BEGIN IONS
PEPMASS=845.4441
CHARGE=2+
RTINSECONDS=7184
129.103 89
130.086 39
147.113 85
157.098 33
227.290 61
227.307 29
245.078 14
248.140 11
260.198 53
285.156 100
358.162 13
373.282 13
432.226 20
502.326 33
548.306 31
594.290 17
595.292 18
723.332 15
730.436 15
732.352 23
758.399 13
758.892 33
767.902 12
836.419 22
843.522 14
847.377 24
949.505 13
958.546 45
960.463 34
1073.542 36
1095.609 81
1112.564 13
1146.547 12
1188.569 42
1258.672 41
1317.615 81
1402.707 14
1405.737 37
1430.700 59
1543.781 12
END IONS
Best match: GVQFYHDLIDELIK
Reliability: 95%
Modified residues: none
Calculated monoisotopic mass: 1688.8774 Da
Error: -2.2 ppm
Matched intensity: 85%
Bonds covered: 12 of 13
Order not fixed by the main ion series: G1-V2
Interpreted peaks: a2+ 129.103, y1-NH3+ 130.086, y1+ 147.113, b2+ 157.098, internal-DE 245.078, y2+ 260.198, b3+ 285.156, internal-IDE 358.162, y3+ 373.282, b4+ 432.226, y4+ 502.326, y9++ 548.306, b5+ 595.292, y6+ 730.436, b6+ 732.352, y12-H2O++ 758.399, y12-NH3++ 758.892, y7+ 843.522, b7+ 847.377, y8+ 958.546, b8+ 960.463, b9+ 1073.542, y9+ 1095.609, b10+ 1188.569, y10+ 1258.672, b11+ 1317.615, a12+ 1402.707, y11+ 1405.737, b12+ 1430.700, b13+ 1543.781

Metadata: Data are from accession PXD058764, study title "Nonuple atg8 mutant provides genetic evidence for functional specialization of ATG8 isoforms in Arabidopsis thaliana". Material from Arabidopsis thaliana was analysed. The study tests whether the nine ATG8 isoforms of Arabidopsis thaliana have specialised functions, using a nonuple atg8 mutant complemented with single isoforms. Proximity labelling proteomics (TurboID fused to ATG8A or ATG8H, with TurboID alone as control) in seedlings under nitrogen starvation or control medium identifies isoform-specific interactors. The sample: strain: Col-0; material: seedlings, 7-day-old; extract: streptavidin pull-down of biotinylated proteins, on-bead trypsin digest. Enzyme: trypsin. Fragmentation was carried out by HCD, with Orbitrap Exploris 480 as the instrument.